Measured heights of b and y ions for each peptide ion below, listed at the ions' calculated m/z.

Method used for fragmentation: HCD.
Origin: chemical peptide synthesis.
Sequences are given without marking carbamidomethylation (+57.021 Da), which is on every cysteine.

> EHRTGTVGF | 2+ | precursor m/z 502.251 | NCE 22
1) m/z 838.417 intensité 225 [b8]
2) m/z 781.395 intensité 506 [b7]
3) m/z 737.394 intensité 474 [y7]
4) m/z 437.730 intensité 389 [y8(2+)]
5) m/z 423.210 intensité 173 [b3]
6) m/z 419.712 intensité 826 [b8(2+)]
7) m/z 391.201 intensité 641 [b7(2+)]
8) m/z 267.109 intensité 219 [b2]
9) m/z 223.108 intensité 999 [y2]
10) m/z 166.086 intensité 917 [y1]

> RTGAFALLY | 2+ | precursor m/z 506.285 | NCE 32
1) m/z 830.488 intensité 141 [b8]
2) m/z 717.404 intensité 999 [b7]
3) m/z 604.320 intensité 787 [b6]
4) m/z 533.283 intensité 161 [b5]
5) m/z 386.215 intensité 40 [b4]
6) m/z 359.206 intensité 13 [b7(2+)]
7) m/z 302.664 intensité 78 [b6(2+)]
8) m/z 295.165 intensité 343 [y2]
9) m/z 267.145 intensité 5 [b5(2+)]
10) m/z 182.081 intensité 903 [y1]

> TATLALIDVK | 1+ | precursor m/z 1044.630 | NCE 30
1) m/z 799.456 intensité 260 [b8]
2) m/z 684.429 intensité 238 [b7]
3) m/z 658.413 intensité 295 [y6]
4) m/z 587.376 intensité 328 [y5]
5) m/z 571.345 intensité 684 [b6]
6) m/z 474.292 intensité 473 [y4]
7) m/z 458.261 intensité 999 [b5]
8) m/z 387.224 intensité 255 [b4]
9) m/z 361.208 intensité 410 [y3]
10) m/z 274.140 intensité 234 [b3]
11) m/z 246.181 intensité 227 [y2]
12) m/z 147.113 intensité 188 [y1]

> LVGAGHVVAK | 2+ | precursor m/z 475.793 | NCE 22
1) m/z 837.494 intensité 49 [y9]
2) m/z 804.473 intensité 40 [b9]
3) m/z 738.426 intensité 999 [y8]
4) m/z 733.436 intensité 35 [b8]
5) m/z 681.404 intensité 27 [y7]
6) m/z 634.367 intensité 24 [b7]
7) m/z 610.367 intensité 83 [y6]
8) m/z 553.346 intensité 14 [y5]
9) m/z 419.251 intensité 149 [y9(2+)]
10) m/z 416.287 intensité 10 [y4]
11) m/z 369.716 intensité 364 [y8(2+)]
12) m/z 341.218 intensité 30 [b4]
13) m/z 317.218 intensité 14 [y3]
14) m/z 270.181 intensité 35 [b3]
15) m/z 218.150 intensité 28 [y2]
16) m/z 213.160 intensité 320 [b2]
17) m/z 147.113 intensité 13 [y1]

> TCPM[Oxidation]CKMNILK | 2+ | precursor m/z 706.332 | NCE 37
1) m/z 1150.578 intensité 352 [y9]
2) m/z 1053.525 intensité 131 [y8]
3) m/z 1039.383 intensité 102 [b8]
4) m/z 906.490 intensité 561 [y7]
5) m/z 746.459 intensité 212 [y6]
6) m/z 655.808 intensité 99 [y10(2+)]
7) m/z 618.364 intensité 301 [y5]
8) m/z 575.793 intensité 469 [y9(2+)]
9) m/z 527.266 intensité 133 [y8(2+)]
10) m/z 487.324 intensité 160 [y4]
11) m/z 453.749 intensité 98 [y7(2+)]
12) m/z 262.086 intensité 999 [b2]
13) m/z 260.197 intensité 542 [y2]
14) m/z 147.113 intensité 937 [y1]

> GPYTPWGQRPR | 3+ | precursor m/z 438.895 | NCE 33
1) m/z 896.485 intensité 51 [y7]
2) m/z 799.432 intensité 41 [y6]
3) m/z 629.328 intensité 14 [y10(2+)]
4) m/z 613.353 intensité 62 [y5]
5) m/z 580.802 intensité 654 [y9(2+)]
6) m/z 570.783 intensité 3 [b10(2+)]
7) m/z 499.270 intensité 484 [y8(2+)]
8) m/z 448.746 intensité 999 [y7(2+)]
9) m/z 428.273 intensité 4 [y3]
10) m/z 400.220 intensité 80 [y6(2+)]
11) m/z 318.145 intensité 37 [b3]
12) m/z 307.180 intensité 24 [y5(2+)]
13) m/z 278.669 intensité 5 [y4(2+)]
14) m/z 272.172 intensité 83 [y2]
15) m/z 175.119 intensité 71 [y1]
16) m/z 155.081 intensité 265 [b2]

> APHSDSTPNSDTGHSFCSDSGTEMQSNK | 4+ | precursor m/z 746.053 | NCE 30
1) m/z 1187.959 intensité 115 [b23(2+)]
2) m/z 1183.490 intensité 84 [y11]
3) m/z 1094.929 intensité 135 [y20(2+)]
4) m/z 1044.403 intensité 226 [b20(2+)]
5) m/z 1037.907 intensité 107 [y19(2+)]
6) m/z 1000.887 intensité 595 [b19(2+)]
7) m/z 994.391 intensité 117 [y18(2+)]
8) m/z 981.431 intensité 568 [y9]
9) m/z 899.858 intensité 328 [b17(2+)]
10) m/z 894.399 intensité 901 [y8]
11) m/z 837.377 intensité 471 [y7]
12) m/z 819.843 intensité 128 [b16(2+)]
13) m/z 762.639 intensité 280 [y21(3+)]
14) m/z 736.329 intensité 999 [y6]
15) m/z 696.295 intensité 999 [b7]
16) m/z 607.287 intensité 987 [y5]
17) m/z 595.247 intensité 98 [b6]
18) m/z 555.228 intensité 81 [b11(2+)]
19) m/z 508.215 intensité 143 [b5]
20) m/z 476.246 intensité 481 [y4]
21) m/z 393.188 intensité 83 [b4]
22) m/z 348.188 intensité 794 [y3]
23) m/z 306.156 intensité 237 [b3]
24) m/z 261.156 intensité 309 [y2]
25) m/z 147.113 intensité 145 [y1]

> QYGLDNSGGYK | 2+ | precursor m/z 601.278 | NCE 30
1) m/z 1073.490 intensité 112 [y10]
2) m/z 1055.443 intensité 23 [b10]
3) m/z 910.427 intensité 866 [y9]
4) m/z 853.405 intensité 126 [y8]
5) m/z 740.321 intensité 999 [y7]
6) m/z 625.294 intensité 451 [y6]
7) m/z 537.249 intensité 29 [y10(2+)]
8) m/z 511.251 intensité 200 [y5]
9) m/z 462.235 intensité 4 [b4]
10) m/z 455.717 intensité 8 [y9(2+)]
11) m/z 427.206 intensité 35 [y8(2+)]
12) m/z 424.219 intensité 155 [y4]
13) m/z 367.198 intensité 84 [y3]
14) m/z 349.151 intensité 56 [b3]
15) m/z 310.176 intensité 82 [y2]
16) m/z 292.129 intensité 101 [b2]
17) m/z 147.113 intensité 165 [y1]

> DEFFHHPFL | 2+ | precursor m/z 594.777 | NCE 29
1) m/z 944.478 intensité 263 [y7]
2) m/z 910.384 intensité 34 [b7]
3) m/z 813.331 intensité 604 [b6]
4) m/z 797.409 intensité 307 [y6]
5) m/z 676.273 intensité 271 [b5]
6) m/z 650.341 intensité 325 [y5]
7) m/z 539.214 intensité 19 [b4]
8) m/z 537.264 intensité 182 [y8(2+)]
9) m/z 529.230 intensité 491 [b8(2+)]
10) m/z 513.282 intensité 217 [y4]
11) m/z 472.742 intensité 605 [y7(2+)]
12) m/z 455.696 intensité 72 [b7(2+)]
13) m/z 399.208 intensité 51 [y6(2+)]
14) m/z 392.145 intensité 332 [b3]
15) m/z 376.223 intensité 725 [y3]
16) m/z 325.674 intensité 23 [y5(2+)]
17) m/z 279.170 intensité 332 [y2]
18) m/z 245.077 intensité 999 [b2]
19) m/z 132.102 intensité 162 [y1]

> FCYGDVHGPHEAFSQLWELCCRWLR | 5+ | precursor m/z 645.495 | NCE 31
1) m/z 962.969 intensité 27 [y14(2+)]
2) m/z 927.451 intensité 46 [y13(2+)]
3) m/z 923.404 intensité 34 [b16(2+)]
4) m/z 918.432 intensité 44 [y22(3+)]
5) m/z 866.862 intensité 111 [b15(2+)]
6) m/z 853.916 intensité 102 [y12(2+)]
7) m/z 828.060 intensité 39 [y19(3+)]
8) m/z 810.400 intensité 62 [y11(2+)]
9) m/z 802.833 intensité 94 [b14(2+)]
10) m/z 790.414 intensité 25 [y5]
11) m/z 782.374 intensité 33 [y18(3+)]
12) m/z 759.317 intensité 81 [b13(2+)]
13) m/z 746.371 intensité 399 [y10(2+)]
14) m/z 689.829 intensité 999 [y9(2+)]
15) m/z 685.783 intensité 152 [b12(2+)]
16) m/z 650.264 intensité 81 [b11(2+)]
17) m/z 643.218 intensité 32 [b5]
18) m/z 596.789 intensité 497 [y8(2+)]
19) m/z 585.743 intensité 36 [b10(2+)]
20) m/z 535.558 intensité 38 [b14(3+)]
21) m/z 532.268 intensité 199 [y7(2+)]
22) m/z 475.726 intensité 39 [y6(2+)]
23) m/z 474.282 intensité 20 [y3]
24) m/z 460.222 intensité 18 [y9(3+)]
25) m/z 457.524 intensité 60 [b12(3+)]
26) m/z 433.845 intensité 41 [b11(3+)]
27) m/z 308.106 intensité 198 [b2]
28) m/z 175.119 intensité 99 [y1]